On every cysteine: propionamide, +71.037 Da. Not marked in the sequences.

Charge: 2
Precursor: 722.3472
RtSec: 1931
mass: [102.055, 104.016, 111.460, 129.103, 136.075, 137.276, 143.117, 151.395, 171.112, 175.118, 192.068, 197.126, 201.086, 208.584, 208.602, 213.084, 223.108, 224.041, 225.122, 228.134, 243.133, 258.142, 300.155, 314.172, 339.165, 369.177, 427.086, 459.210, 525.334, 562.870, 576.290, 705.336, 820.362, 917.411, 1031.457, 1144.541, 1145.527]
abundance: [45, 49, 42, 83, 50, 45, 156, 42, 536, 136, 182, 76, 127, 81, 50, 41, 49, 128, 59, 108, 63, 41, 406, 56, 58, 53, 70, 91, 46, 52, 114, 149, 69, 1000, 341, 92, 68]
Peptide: VAELNPDENCIR, probability 99%
Modified residues: only the fixed ones | Formula: C59H98N18O22S | Calculated mass: 1442.6824 Da | Error: -1.8 ppm | Matched intensity: 73% | Bond coverage: 8 of 11 | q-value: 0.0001 | Protein match: Sulfide:quinone oxidoreductase, mitochondrial (Sqor, Q9R112) | Location: 118-129 | Organism: Mus musculus | Neutral mass: 1442.680 Da | Residues the ladder does not order: V1-A2, N9-I11
Assigned peaks:
* 102.055 = immonium E
* 143.117 = a2
* 171.112 = b2
* 175.118 = y1
* 201.086 = int AE
* 225.122 = int EL-H2O
* 228.134 = int LN
* 243.133 = int EL
* 300.155 = b3
* 314.172 = int AEL
* 459.210 = y7 2+
* 576.290 = y4
* 705.336 = y5
* 820.362 = y6
* 917.411 = y7
* 1031.457 = y8
* 1144.541 = y9

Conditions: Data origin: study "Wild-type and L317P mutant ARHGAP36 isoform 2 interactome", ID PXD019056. Sample origin: Mus musculus. Sample conditions: strain: NIH-3T3; material: fibroblast cells; treatment: retroviral transduction of ARHGAP36-LAP; time: 24 hours after transduction; medium: DMEM with 10% calf serum; extract: LAP tandem affinity purification (anti-GFP and S-protein beads), on-bead digest. For digestion, trypsin was used.